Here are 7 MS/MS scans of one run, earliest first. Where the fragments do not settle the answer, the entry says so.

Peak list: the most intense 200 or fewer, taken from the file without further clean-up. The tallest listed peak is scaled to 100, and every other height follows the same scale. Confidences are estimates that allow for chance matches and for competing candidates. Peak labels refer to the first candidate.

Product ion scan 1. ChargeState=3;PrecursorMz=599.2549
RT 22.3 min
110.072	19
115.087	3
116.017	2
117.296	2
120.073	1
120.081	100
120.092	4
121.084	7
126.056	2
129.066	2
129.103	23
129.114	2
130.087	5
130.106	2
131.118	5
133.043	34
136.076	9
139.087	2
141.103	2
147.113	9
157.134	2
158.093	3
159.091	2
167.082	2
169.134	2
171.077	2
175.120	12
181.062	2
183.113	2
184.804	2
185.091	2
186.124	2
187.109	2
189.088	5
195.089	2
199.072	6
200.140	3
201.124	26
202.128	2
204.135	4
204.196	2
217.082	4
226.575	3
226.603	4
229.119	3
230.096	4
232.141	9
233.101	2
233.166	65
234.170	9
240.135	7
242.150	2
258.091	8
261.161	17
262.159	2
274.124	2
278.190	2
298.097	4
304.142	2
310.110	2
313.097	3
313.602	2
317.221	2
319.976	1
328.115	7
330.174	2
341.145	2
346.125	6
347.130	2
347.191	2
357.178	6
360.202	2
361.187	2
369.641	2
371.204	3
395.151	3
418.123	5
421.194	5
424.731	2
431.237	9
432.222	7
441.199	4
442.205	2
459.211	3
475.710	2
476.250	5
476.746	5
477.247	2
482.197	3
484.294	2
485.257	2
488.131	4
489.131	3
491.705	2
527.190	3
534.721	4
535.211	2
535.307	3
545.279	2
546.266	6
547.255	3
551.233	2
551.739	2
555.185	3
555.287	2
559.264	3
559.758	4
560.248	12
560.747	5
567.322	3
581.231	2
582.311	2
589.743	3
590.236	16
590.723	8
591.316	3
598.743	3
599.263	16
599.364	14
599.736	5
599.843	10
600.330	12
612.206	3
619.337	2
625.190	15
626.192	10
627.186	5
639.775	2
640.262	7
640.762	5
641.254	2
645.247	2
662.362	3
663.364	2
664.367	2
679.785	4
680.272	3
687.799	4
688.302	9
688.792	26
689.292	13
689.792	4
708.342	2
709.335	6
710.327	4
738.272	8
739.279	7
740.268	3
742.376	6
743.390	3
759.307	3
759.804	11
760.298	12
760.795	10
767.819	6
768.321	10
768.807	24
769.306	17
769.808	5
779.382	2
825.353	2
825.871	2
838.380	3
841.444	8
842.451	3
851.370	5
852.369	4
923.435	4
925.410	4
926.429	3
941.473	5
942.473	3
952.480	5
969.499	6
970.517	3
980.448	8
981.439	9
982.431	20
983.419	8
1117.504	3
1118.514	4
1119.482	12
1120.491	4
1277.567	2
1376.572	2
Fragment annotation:
- y1, 175.120
- y2, 232.141
- y3, 361.187
- y4, 432.222
- y5, 546.266
- y6, 709.335
- y9, 981.439
- y10, 1118.514
- y10++, 559.758
- y11++, 639.775
- y12++, 688.302
- y13++, 768.321
- b2, 261.161
- b3, 421.194
- y1-NH3, 158.093
- y12-NH3++, 679.785
- y13-H2O++, 759.307
- y13-NH3++, 759.804
- a2, 233.166
- parent+++, 599.263
- internal PC[Carbamidomethyl]H, 395.151
- internal C[Carbamidomethyl]PC[Carbamidomethyl], 418.123
- internal C[Carbamidomethyl]PC[Carbamidomethyl]H, 555.185
- imm(H), 110.072
- imm(F), 120.081
- imm(R), 129.114
- imm(C(cam)), 133.043
- imm(Y), 136.076
- imm(F) isotope, 121.084
- a2 isotope, 234.170
Peptide call: FLC[Carbamidomethyl]PC[Carbamidomethyl]HGSQYNAQ[Deamidated]GR, 0.50; else FLC[Carbamidomethyl]PC[Carbamidomethyl]HGSQYN[Deamidated]AQGR, 0.40

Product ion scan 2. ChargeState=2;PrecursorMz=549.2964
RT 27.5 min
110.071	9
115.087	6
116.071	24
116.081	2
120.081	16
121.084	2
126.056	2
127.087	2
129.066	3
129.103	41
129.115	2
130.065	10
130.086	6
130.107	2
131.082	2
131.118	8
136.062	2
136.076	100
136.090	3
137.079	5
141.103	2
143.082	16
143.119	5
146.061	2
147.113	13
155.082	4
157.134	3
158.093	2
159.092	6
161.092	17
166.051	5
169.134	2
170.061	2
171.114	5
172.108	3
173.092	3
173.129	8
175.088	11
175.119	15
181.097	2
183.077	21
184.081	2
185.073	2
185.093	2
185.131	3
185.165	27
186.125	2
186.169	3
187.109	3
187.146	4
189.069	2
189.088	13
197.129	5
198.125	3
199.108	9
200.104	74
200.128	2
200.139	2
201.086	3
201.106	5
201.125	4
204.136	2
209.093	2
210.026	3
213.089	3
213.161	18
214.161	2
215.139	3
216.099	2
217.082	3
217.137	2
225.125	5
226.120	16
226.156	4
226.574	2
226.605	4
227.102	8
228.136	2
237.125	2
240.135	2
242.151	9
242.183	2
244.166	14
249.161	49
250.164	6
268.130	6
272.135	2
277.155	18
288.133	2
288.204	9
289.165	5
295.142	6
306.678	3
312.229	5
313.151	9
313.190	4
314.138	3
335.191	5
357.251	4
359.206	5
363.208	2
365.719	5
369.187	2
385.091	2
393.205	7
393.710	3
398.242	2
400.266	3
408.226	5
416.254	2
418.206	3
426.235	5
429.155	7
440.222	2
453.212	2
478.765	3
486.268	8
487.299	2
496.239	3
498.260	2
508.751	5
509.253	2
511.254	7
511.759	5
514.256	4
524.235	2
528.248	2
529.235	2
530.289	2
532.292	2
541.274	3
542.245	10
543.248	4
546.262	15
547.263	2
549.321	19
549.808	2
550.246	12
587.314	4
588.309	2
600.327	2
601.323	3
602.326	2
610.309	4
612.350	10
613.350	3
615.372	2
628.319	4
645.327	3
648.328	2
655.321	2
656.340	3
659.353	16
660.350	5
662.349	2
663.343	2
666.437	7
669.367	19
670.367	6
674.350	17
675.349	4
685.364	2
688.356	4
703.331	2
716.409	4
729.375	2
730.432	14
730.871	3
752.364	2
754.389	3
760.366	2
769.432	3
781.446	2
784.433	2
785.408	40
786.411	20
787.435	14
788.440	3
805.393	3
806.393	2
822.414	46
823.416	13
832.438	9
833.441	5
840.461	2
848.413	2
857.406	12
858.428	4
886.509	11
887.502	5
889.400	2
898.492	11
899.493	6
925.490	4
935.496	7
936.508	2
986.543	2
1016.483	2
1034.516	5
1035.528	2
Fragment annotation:
- y1, 147.113
- y2, 244.166
- y3, 357.251
- y5, 601.323
- y6, 688.356
- y7, 785.408
- y7++, 393.205
- y8, 898.492
- b2, 200.104
- b3, 313.190
- y1-H2O, 129.103
- y1-NH3, 130.086
- y2-H2O, 226.156
- b2-NH3, 183.077
- a2, 172.108
- b2-NH3 isotope, 184.081
- y7++ isotope, 393.710
- y5 isotope, 602.326
- y7 isotope, 786.411
- y8 isotope, 899.493
Peptide call: AQLPSEN[Deamidated]LPK, 0.95
Theoretical neutral mass: 1096.5764 Da
Precursor mass error: +1.6 ppm

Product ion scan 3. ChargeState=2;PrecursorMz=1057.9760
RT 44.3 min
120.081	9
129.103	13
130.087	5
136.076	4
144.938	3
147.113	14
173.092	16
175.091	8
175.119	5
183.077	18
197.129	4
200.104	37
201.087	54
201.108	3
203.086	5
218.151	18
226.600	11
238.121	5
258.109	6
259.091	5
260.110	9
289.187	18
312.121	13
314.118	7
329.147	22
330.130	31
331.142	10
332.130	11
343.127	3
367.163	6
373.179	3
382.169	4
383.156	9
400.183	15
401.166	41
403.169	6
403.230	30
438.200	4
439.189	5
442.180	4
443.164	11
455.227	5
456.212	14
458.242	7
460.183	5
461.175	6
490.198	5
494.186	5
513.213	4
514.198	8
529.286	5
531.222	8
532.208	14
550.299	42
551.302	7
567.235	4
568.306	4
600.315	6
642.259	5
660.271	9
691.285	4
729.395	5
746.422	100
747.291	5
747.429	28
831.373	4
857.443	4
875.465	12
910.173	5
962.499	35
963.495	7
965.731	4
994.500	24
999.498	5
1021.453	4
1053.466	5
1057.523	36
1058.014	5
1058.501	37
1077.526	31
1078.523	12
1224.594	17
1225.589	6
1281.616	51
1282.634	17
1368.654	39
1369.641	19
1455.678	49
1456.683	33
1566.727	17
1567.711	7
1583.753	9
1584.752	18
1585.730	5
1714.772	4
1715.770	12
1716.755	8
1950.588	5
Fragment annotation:
- y1, 147.113
- y2, 218.151
- y3, 289.187
- y4, 403.230
- y5, 550.299
- y7, 746.422
- y8, 875.465
- y9, 962.499
- y10, 1077.526
- y11, 1224.594
- y12, 1281.616
- y13, 1368.654
- y14, 1455.678
- y16, 1715.770
- b2, 200.104
- b3, 329.147
- b4, 400.183
- b5, 531.222
- b6, 660.271
- y1-H2O, 129.103
- y1-NH3, 130.087
- y7-NH3, 729.395
- y15-H2O, 1566.727
- y15-NH3, 1567.711
- b2-NH3, 183.077
- b3-NH3, 312.121
- b4-H2O, 382.169
- b4-NH3, 383.156
- b5-H2O, 513.213
- b5-NH3, 514.198
- b6-H2O, 642.259
- internal EA-CO, 173.092
- internal AM-CO, 175.091
- internal PV, 197.129
- internal EA, 201.087
- internal AM, 203.086
- internal QE, 258.109
- internal EAM-H2O, 314.118
- internal EAM, 332.130
- internal PVFN, 458.242
- internal EAMQ[Deamidated], 461.175
- internal PVFNAA, 600.315
- imm(F), 120.081
- b2 isotope, 201.108
- y5 isotope, 551.302
- y7 isotope, 747.429
- y9 isotope, 963.495
- y10 isotope, 1078.523
- y11 isotope, 1225.589
- y14 isotope, 1456.683
Peptide call: AQEAMQ[Deamidated]SSGFDSEPVFNAAK, 0.70; else AQ[Deamidated]EAMQSSGFDSEPVFNAAK, 0.15; else AQEAMQSSGFDSEPVFNAAK picked at isotope +1, 0.05

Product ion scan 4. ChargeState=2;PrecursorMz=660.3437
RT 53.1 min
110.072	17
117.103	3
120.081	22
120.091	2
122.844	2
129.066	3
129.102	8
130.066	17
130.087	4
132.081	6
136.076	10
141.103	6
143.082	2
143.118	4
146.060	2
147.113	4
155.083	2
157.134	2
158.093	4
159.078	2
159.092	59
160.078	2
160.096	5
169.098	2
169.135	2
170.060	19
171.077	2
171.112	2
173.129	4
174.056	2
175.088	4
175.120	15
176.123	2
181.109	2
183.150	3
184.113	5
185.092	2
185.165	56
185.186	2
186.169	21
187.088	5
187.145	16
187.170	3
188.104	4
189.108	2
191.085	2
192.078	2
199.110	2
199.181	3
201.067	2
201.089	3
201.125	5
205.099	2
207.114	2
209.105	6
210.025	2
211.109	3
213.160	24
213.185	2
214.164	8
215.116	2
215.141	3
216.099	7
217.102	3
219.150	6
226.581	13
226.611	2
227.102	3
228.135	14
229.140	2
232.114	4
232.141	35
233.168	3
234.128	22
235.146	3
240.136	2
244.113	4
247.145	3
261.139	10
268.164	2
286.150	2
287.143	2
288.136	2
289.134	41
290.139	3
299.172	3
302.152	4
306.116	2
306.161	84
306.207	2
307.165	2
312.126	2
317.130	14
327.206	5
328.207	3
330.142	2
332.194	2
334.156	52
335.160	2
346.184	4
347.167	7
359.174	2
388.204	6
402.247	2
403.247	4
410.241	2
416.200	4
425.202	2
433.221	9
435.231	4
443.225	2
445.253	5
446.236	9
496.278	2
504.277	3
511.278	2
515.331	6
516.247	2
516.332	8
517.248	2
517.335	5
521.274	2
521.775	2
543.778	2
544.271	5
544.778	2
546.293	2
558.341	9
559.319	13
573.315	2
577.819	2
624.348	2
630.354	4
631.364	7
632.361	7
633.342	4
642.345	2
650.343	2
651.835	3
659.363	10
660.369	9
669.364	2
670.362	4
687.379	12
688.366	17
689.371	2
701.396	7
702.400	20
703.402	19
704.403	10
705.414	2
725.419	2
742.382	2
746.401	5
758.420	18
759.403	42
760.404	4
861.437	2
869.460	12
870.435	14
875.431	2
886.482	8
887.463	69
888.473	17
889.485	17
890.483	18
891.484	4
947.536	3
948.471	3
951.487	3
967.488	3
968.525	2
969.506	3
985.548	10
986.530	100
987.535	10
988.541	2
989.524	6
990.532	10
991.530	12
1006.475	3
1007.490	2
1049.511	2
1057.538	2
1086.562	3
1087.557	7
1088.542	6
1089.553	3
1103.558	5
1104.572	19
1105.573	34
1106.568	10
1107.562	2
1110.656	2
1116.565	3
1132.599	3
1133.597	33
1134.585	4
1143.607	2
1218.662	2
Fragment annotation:
- y1, 175.120
- y2, 232.141
- y3, 347.167
- y4, 446.236
- y5, 559.319
- y6, 688.366
- y7, 759.403
- y8, 887.463
- y9, 986.530
- y10, 1133.597
- b2, 334.156
- b3, 433.221
- b9, 1088.542
- y1-NH3, 158.093
- y2-NH3, 215.116
- y3-NH3, 330.142
- y6-H2O, 670.362
- y7-NH3, 742.382
- y8-H2O, 869.460
- y8-NH3, 870.435
- y8-H2O++, 435.231
- y9-H2O, 968.525
- y9-NH3, 969.506
- y10-NH3, 1116.565
- a2, 306.161
- parent-NH3++, 651.835
- internal LV-CO, 185.165
- internal AE, 201.089
- internal LV, 213.160
- internal FV-CO, 219.150
- internal VQ, 228.135
- internal FV, 247.145
- internal VQA, 299.172
- imm(F), 120.081
- imm(W), 159.092
- imm(W) isotope, 160.096
- y1 isotope, 176.123
- internal LV isotope, 214.164
- internal VQ isotope, 229.140
- a2 isotope, 307.165
- b2 isotope, 335.160
- y6 isotope, 689.371
- y7 isotope, 760.404
- y8 isotope, 888.473
- y9 isotope, 987.535
- y9 2nd isotope, 988.541
- b9 isotope, 1089.553
Peptide call: WFVQAELVN[Deamidated]GR, 0.99
Theoretical neutral mass: 1318.6670 Da
Precursor mass error: +4.4 ppm

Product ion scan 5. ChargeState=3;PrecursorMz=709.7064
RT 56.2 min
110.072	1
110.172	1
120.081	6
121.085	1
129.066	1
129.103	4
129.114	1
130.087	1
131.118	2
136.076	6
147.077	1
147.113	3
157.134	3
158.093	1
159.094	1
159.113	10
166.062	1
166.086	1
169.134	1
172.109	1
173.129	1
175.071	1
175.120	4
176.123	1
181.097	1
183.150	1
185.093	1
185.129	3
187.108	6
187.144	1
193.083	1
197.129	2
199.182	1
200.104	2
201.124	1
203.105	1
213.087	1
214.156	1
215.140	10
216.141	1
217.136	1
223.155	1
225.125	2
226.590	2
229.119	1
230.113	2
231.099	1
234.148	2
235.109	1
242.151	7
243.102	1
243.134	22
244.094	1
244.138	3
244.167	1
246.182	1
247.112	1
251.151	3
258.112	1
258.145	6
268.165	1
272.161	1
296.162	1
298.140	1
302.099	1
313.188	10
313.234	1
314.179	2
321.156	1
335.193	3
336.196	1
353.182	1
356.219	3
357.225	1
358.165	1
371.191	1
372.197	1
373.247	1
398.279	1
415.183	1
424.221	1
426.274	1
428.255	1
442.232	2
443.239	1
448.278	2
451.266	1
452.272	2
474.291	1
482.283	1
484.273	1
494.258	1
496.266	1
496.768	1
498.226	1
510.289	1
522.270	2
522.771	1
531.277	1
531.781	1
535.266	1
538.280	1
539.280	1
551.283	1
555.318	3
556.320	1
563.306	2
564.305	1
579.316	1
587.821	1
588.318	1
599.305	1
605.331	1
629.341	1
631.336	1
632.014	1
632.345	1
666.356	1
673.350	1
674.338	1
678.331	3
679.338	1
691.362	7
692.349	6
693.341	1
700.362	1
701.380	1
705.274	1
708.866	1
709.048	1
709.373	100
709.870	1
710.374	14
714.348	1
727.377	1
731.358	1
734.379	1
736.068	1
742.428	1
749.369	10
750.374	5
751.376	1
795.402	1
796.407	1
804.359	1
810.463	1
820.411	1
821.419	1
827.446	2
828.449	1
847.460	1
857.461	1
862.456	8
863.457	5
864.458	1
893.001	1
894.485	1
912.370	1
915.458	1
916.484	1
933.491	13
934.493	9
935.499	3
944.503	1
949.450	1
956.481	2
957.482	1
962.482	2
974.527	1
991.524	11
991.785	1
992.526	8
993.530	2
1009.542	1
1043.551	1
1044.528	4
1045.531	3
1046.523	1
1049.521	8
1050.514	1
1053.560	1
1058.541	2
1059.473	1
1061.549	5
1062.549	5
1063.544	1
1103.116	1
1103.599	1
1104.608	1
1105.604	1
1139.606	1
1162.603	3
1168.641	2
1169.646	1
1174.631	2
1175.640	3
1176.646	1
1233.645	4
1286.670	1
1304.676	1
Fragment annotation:
- y1, 147.113
- y2, 234.148
- y4, 494.258
- y5, 551.283
- y6, 714.348
- y7, 827.446
- y8, 956.481
- y12++, 693.341
- b5, 629.341
- b6, 742.428
- b7, 857.461
- b8, 944.503
- b9, 1058.541
- y1-H2O, 129.103
- y1-NH3, 130.087
- imm(R), 129.114
- imm(Y), 136.076
- y7 isotope, 828.449
- y8 isotope, 957.482
Peptide call: LRDIMLDSNIELYGPYSK, 0.75

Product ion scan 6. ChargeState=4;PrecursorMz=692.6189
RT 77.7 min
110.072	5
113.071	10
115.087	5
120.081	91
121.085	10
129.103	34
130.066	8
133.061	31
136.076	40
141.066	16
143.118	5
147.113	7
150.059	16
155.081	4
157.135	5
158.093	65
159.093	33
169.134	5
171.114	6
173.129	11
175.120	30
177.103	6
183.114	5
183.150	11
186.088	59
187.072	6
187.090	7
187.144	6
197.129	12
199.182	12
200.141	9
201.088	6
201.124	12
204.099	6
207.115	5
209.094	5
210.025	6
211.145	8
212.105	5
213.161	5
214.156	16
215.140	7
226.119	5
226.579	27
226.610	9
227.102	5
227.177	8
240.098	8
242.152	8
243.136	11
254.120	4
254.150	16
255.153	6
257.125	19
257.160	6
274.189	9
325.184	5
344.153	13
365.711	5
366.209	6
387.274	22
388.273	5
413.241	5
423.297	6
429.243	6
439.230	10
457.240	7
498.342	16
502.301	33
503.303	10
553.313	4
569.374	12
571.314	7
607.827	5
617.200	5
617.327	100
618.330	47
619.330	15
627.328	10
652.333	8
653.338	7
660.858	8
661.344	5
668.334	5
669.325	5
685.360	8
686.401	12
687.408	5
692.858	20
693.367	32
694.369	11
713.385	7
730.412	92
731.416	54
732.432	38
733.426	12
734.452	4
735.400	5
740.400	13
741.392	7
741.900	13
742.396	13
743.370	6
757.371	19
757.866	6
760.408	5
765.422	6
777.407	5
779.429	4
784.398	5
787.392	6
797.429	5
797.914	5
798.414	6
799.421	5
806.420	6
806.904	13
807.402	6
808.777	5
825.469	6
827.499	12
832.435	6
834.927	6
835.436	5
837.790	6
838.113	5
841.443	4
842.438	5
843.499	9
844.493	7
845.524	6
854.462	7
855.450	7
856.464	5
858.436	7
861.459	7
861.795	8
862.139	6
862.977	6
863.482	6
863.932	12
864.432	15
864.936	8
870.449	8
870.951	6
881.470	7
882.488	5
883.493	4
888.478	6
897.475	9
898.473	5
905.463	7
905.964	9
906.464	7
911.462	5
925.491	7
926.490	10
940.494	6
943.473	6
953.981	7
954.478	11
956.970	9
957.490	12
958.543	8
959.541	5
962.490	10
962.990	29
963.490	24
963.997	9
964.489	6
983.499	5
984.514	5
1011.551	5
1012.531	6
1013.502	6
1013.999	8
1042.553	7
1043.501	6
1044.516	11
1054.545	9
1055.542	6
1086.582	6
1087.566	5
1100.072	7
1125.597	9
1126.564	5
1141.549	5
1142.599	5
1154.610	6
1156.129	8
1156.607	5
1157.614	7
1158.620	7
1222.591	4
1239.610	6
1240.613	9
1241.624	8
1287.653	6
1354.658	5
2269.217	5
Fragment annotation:
- y1, 175.120
- y2, 274.189
- y3, 387.274
- y4, 502.301
- y5, 617.327
- y6, 730.412
- y6++, 365.711
- y7, 843.499
- y9, 1087.566
- y11, 1287.653
- y15++, 862.977
- y20++, 1156.129
- y21+++, 808.777
- y22+++, 837.790
- y23+++, 861.459
- b2, 186.088
- b3, 257.125
- b4, 344.153
- b5, 457.240
- b7, 685.360
- b10, 1043.501
- b12, 1239.610
- b17++, 905.463
- b18++, 962.990
- y2-NH3, 257.160
- y4-NH3++, 243.136
- y6-NH3, 713.385
- y7-H2O, 825.469
- y7-H2O++, 413.241
- y8-H2O, 940.494
- y15-NH3++, 854.462
- b3-NH3, 240.098
- b5-H2O, 439.230
- b7-NH3, 668.334
- b9-NH3, 911.462
- b12-NH3, 1222.591
- b16-NH3++, 832.435
- b18-H2O++, 953.981
- b18-NH3++, 954.478
- a2, 158.093
- b2 isotope, 187.090
- y4 isotope, 503.303
- y5 isotope, 618.330
- y5 2nd isotope, 619.330
- y6 isotope, 731.416
- y23+++ isotope, 861.795
- y15++ isotope, 863.482
- b17++ isotope, 905.964
- b17++ 2nd isotope, 906.464
- b18++ isotope, 963.490
- b18++ 2nd isotope, 963.997
Peptide call: NAASLLDDKDPVKLEAEN[Deamidated]ILDDLVR, 0.35; else NAASLLDDKDPVKLEAENILDDLVR picked at isotope +1, 0.15

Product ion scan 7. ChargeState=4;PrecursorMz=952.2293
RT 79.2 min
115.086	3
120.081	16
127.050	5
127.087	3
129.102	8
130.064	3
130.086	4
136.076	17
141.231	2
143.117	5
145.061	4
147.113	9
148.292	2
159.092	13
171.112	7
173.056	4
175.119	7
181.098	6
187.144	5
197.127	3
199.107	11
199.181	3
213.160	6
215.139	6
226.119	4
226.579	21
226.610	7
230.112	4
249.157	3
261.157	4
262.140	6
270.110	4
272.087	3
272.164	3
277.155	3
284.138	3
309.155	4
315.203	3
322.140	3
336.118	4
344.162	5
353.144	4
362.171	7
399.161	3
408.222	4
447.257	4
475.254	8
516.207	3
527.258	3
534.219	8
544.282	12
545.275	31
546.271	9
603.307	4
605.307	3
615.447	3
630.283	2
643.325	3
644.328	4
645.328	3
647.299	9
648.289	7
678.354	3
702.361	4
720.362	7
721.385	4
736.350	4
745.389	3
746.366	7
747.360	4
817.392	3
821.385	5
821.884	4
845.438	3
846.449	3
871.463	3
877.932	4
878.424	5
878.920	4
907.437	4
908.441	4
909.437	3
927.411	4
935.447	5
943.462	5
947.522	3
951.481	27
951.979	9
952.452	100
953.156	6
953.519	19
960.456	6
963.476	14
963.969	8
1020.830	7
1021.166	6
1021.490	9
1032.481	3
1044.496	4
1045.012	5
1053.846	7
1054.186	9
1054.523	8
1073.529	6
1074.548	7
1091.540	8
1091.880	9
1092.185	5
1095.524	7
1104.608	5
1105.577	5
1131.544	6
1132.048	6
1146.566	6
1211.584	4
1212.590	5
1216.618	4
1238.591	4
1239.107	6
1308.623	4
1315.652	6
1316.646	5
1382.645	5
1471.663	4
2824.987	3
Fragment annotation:
- y1, 147.113
- y2, 262.140
- y4, 545.275
- y5, 644.328
- y8, 960.456
- y9, 1073.529
- y12, 1471.663
- y12++, 736.350
- y14++, 821.385
- y15++, 878.424
- y17++, 963.476
- y18++, 1045.012
- y19++, 1095.524
- y27+++, 1020.830
- y28+++, 1053.846
- y29+++, 1091.540
- b2, 173.056
- b3, 270.110
- b5, 534.219
- b6, 647.299
- b7, 746.366
- b8, 845.438
- y1-H2O, 129.102
- y1-NH3, 130.086
- y4-H2O, 527.258
- b4-H2O, 353.144
- b5-H2O, 516.207
- b20-NH3++, 1074.548
- b23-H2O++, 1239.107
- a2, 145.061
- internal TYG, 322.140
- internal PTY-H2O, 344.162
- internal PTY, 362.171
- internal PTYL, 475.254
- imm(Y), 136.076
- imm(W), 159.092
- y14++ isotope, 821.884
- y15++ isotope, 878.920
- y27+++ isotope, 1021.166
- y28+++ isotope, 1054.186
- y28+++ 2nd isotope, 1054.523
- y29+++ isotope, 1091.880
Peptide call: GDPTYLVVENDKTLATYGINAVC[Carbamidomethyl]THLGC[Carbamidomethyl]VVPWN[Deamidated]K, 0.95
Theoretical neutral mass: 3804.8491 Da
Precursor mass error: +10.2 ppm

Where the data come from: The sample is from Arabidopsis thaliana. Sample conditions: strain: Col-0; genotype: wild type; treatment: 15N metabolic labelling. Proteins were digested with trypsin. Which instrument and fragmentation? Orbitrap Exploris 240 and HCD.